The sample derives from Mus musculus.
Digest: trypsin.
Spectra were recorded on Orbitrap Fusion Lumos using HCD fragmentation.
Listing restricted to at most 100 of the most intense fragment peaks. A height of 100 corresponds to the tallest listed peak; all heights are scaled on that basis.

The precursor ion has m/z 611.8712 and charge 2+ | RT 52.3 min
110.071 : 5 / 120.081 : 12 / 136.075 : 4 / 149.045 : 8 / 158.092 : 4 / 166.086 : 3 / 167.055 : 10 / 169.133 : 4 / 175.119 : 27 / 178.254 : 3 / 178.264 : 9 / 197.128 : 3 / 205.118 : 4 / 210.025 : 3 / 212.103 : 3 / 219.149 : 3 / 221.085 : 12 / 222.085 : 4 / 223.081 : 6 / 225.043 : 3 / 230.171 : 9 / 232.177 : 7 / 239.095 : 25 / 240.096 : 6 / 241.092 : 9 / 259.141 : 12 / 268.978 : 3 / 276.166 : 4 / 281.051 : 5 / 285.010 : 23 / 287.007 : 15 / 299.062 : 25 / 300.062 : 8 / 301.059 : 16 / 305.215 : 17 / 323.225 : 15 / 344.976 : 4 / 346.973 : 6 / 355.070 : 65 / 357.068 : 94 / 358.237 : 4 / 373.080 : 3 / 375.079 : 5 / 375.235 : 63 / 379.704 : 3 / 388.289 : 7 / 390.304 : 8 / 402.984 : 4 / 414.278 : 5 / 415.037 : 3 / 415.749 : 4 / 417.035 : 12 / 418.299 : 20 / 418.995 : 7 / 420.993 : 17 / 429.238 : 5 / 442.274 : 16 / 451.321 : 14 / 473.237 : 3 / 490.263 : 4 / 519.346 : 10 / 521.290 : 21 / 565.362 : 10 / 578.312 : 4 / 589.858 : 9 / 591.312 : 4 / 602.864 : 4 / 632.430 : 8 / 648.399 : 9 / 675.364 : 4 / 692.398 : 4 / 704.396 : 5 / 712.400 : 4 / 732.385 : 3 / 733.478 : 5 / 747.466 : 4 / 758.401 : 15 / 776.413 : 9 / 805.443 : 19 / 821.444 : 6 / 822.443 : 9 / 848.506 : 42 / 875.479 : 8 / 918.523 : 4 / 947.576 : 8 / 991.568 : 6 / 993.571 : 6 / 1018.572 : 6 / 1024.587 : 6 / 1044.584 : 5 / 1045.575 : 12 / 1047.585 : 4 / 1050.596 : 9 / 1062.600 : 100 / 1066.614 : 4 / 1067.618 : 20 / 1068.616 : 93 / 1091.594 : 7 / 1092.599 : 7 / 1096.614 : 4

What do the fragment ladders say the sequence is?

Precursor (2+) at m/z 611.8712: neutral mass 1221.728 Da.

y series, C-terminal residue first, counted from water plus a proton (19.018):
y1 175.119: +156.101 = R
y2 276.166: +101.047 = T
y3 375.235: +99.069 = V
y4 490.263: +115.028 = D
y5 591.312: +101.049 = T
y6 704.396: +113.084 = L/I
y7 805.443: +101.047 = T
Intact peptide (MH+) less the final y ion: 417.29 = L/I with the terminal +304.21

b ladder as read from the N-terminus, with a proton (1.007) as the base:
b1 418.299: +417.292 = L/I with the terminal +304.21
b2 519.346: +101.047 = T
b3 632.430: +113.084 = L/I
b4 733.478: +101.048 = T
b5 848.506: +115.028 = D
b6 947.576: +99.070 = V
Interval from the last b ion to the full peptide (MH+ less H2O): 257.15 = perhaps R + T (order unknown)

Matched to [TMTpro]-ITLTDVTR, 1221.725 Da calc. The ladders do not distinguish L from I.

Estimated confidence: high, 99%
Ion assignments: 175.119 y1 | 276.166 y2 | 375.235 y3 | 490.263 y4 | 591.312 y5 | 704.396 y6 | 805.443 y7 | 418.299 b1 | 519.346 b2 | 632.430 b3 | 733.478 b4 | 848.506 b5 | 947.576 b6 | 158.092 y1-NH3 | 259.141 y2-NH3 | 473.237 y4-NH3 | 390.304 a1 | 602.864 prec-H2O++ | 429.238 internal LTDV | 305.215 cleaved tag